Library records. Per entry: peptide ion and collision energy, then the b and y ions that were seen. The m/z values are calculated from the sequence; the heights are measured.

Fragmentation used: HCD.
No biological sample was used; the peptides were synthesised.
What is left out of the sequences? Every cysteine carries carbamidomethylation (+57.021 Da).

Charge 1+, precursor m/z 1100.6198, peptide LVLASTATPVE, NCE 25
148.060/0.004 y1
213.160/0.103 b2
247.129/0.042 y2
326.244/0.241 b3
344.182/1.000 y3
397.281/0.428 b4
445.229/0.859 y4
484.313/0.172 b5
516.266/0.038 y5
585.361/0.254 b6
617.314/0.085 y6
656.398/0.455 b7
704.346/0.104 y7
757.445/0.867 b8
775.383/0.038 y8
854.498/0.045 b9
888.467/0.038 y9
953.567/0.062 b10

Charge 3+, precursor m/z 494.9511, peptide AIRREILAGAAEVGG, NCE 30
133.061/0.145 y2
185.128/0.003 b2
232.129/0.029 y3
313.690/0.002 b5++
370.232/0.001 b6++
426.774/0.002 b7++
462.293/0.004 b8++
490.804/0.009 b9++
497.331/0.002 b4
526.322/0.065 b10++
561.841/0.151 b11++
626.362/1.000 b12++
626.373/1.000 b5
675.896/0.131 b13++
704.407/0.012 b14++
1251.717/0.004 b12

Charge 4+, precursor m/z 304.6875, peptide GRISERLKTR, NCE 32
175.119/0.851 y1
214.130/1.000 b2
276.167/0.614 y2
327.214/0.130 b3
337.227/0.186 y5++
350.198/0.233 b6++
401.748/0.203 y6++
404.262/0.217 y3
406.741/0.039 b7++
414.246/0.090 b4
445.264/0.493 y7++
517.346/0.197 y4
543.289/0.071 b5

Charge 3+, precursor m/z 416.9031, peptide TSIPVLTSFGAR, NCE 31
175.119/0.560 y1
189.087/1.000 b2
225.627/0.038 y4++
246.156/0.074 y2
303.178/0.741 y3
450.246/0.631 y4
537.278/0.274 y5
638.326/0.229 y6
751.410/0.176 y7

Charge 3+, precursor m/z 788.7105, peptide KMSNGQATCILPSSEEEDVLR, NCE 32
175.119/0.107 y1
288.203/0.036 y2
323.652/0.014 b6++
359.171/0.030 b7++
387.271/0.099 y3
409.695/0.030 b8++
461.218/0.013 b4
489.710/0.032 b9++
502.298/0.048 y4
546.252/0.038 b10++
580.775/0.298 y10++
631.341/0.073 y5
637.317/0.053 y11++
646.298/0.054 b6
717.335/0.060 b7
760.384/0.113 y6
818.383/0.078 b8
889.426/0.079 y7
976.458/0.132 y8
978.413/0.213 b9
1063.490/0.197 y9
1091.497/0.220 b10
1160.543/1.000 y10
1204.581/0.117 b11
1273.627/0.087 y11

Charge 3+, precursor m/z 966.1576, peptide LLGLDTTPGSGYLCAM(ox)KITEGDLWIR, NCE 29
175.119/0.186 y1
227.175/0.271 b2
284.197/0.361 b3
512.308/0.100 b5
587.366/0.104 y4
861.439/0.096 y14++
954.484/0.132 b18++
971.482/0.120 y16++
989.505/0.175 y8
1043.508/0.091 y18++
1092.035/1.000 y19++
1102.589/0.124 y9
1142.559/0.227 y20++
1193.083/0.145 y21++
1250.596/0.245 y22++
1335.649/0.128 y24++

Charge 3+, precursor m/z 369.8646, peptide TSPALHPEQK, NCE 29
147.113/0.145 y1
189.087/0.394 b2
251.137/0.177 y4++
275.171/0.213 y2
319.666/0.180 y5++
376.208/0.112 y6++
404.214/0.077 y3
411.727/0.181 y7++
460.253/0.325 y8++
501.267/1.000 y4
503.769/0.014 y9++
638.326/0.182 y5
751.410/0.155 y6
822.447/0.211 y7

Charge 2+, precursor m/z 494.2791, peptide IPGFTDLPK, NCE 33
147.113/0.024 y1
211.144/0.035 b2
244.166/0.148 y2
268.166/0.006 b3
357.250/0.076 y3
360.700/0.003 y6++
415.234/0.004 b4
437.737/1.000 y8++
472.277/0.012 y4
573.324/0.039 y5
631.309/0.056 b6
720.393/0.062 y6
744.393/0.008 b7
777.414/0.263 y7
874.467/0.170 y8

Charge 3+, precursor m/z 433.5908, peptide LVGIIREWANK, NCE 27
147.113/0.043 y1
213.160/0.070 b2
261.156/0.047 y2
270.181/0.010 b3
332.193/0.018 y3
383.265/0.001 b4
402.212/0.004 y6++
458.754/0.034 y7++
515.296/0.016 y8++
518.272/0.013 y4
543.806/1.000 y9++
576.830/0.001 b10++
593.341/0.269 y10++
647.315/0.005 y5
803.416/0.009 y6
916.500/0.012 y7
1038.609/0.001 b9
1086.605/0.001 y9

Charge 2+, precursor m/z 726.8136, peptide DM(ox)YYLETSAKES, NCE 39
106.050/0.046 y1
263.070/1.000 b2
363.187/0.209 y3
426.133/0.264 b3
434.225/0.068 y4
521.257/0.054 y5
589.196/0.025 b4
622.304/0.051 y6
702.280/0.006 b5
751.347/0.029 y7
864.431/0.041 y8
1027.494/0.019 y9
1190.558/0.007 y10

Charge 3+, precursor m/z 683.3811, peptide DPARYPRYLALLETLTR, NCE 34
175.119/1.000 y1
213.087/0.110 b2
276.167/0.094 y2
284.124/0.046 b3
366.716/0.032 y6++
389.251/0.066 y3
428.725/0.226 b7++
440.225/0.064 b4
490.298/0.478 y4
566.799/0.046 b9++
602.317/0.080 b10++
603.289/0.019 b5
619.341/0.478 y5
715.401/0.076 b12++
723.427/0.318 y12++
732.425/0.364 y6
779.922/0.132 b13++
804.959/0.265 y13++
830.446/0.121 b14++
845.509/0.194 y7
886.988/0.078 b15++
916.546/0.187 y8
937.512/0.063 b16++
1029.630/0.061 y9
1192.694/0.053 y10

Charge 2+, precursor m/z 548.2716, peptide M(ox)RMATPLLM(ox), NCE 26
166.053/1.000 y1
279.137/0.548 y2
352.665/0.059 b6++
409.207/0.073 b7++
465.749/0.110 b8++
489.274/0.281 y4
506.221/0.042 b4
590.322/0.024 y5
607.269/0.326 b5
817.406/0.670 b7
930.490/0.771 b8

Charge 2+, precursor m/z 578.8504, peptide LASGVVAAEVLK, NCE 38
147.113/0.393 y1
185.128/1.000 b2
260.197/0.546 y2
272.160/0.150 b3
329.182/0.292 b4
359.265/0.390 y3
365.229/0.047 y7++
414.763/0.041 y8++
428.250/0.100 b5
443.274/0.017 y9++
488.308/0.244 y4
559.345/0.421 y5
598.356/0.035 b7
630.382/0.800 y6
669.393/0.017 b8
729.451/0.928 y7
828.519/0.513 y8
885.540/0.194 y9
897.504/0.015 b10
972.572/0.407 y10
1043.609/0.176 y11